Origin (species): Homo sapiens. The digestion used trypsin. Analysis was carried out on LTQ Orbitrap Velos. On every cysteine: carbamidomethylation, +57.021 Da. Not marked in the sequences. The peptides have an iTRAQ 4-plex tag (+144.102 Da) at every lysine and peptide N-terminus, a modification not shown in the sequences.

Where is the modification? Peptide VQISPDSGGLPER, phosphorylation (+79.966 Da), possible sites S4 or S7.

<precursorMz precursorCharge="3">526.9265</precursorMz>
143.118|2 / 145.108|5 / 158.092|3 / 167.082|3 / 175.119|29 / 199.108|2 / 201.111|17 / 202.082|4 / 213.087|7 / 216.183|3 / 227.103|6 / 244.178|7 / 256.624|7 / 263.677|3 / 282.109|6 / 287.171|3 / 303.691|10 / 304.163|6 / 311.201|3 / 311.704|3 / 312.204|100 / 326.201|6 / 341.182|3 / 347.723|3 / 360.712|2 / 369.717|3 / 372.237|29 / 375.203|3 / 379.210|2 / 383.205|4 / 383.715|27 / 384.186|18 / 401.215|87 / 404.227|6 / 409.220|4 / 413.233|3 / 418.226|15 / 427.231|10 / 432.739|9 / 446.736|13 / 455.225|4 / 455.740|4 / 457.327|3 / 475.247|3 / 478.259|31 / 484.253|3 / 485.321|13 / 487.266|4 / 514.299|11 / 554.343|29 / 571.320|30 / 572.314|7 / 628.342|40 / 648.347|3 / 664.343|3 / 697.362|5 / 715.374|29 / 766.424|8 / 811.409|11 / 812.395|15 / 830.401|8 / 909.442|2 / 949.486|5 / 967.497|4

The modification is on S4: VQIS[Phospho]PDSGGLPER. With the modification on S4 there is a fit to y7 at 715.374 and y8 at 830.401; with it on S7 there is not.

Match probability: 99%
Interpreted peaks:
145.108: intact tag
158.092: y1-NH3
175.119: y1
199.108: internal PE-CO
201.111: y3²⁺
202.082: internal SGG
213.087: internal PD
216.183: a1
227.103: internal PE
244.178: b1
304.163: y2
372.237: b2
383.205: y3-H2O
384.186: y3-NH3
401.215: y3
455.225: y9-H2O²⁺
457.327: a3
485.321: b3
514.299: y4
554.343: b4-H3PO4
571.320: y5
572.314: y5 isotope
628.342: y6
697.362: y7-H2O
715.374: y7
766.424: b6-H3PO4
812.395: y8-H2O
830.401: y8
909.442: y9-H2O
967.497: b9-H3PO4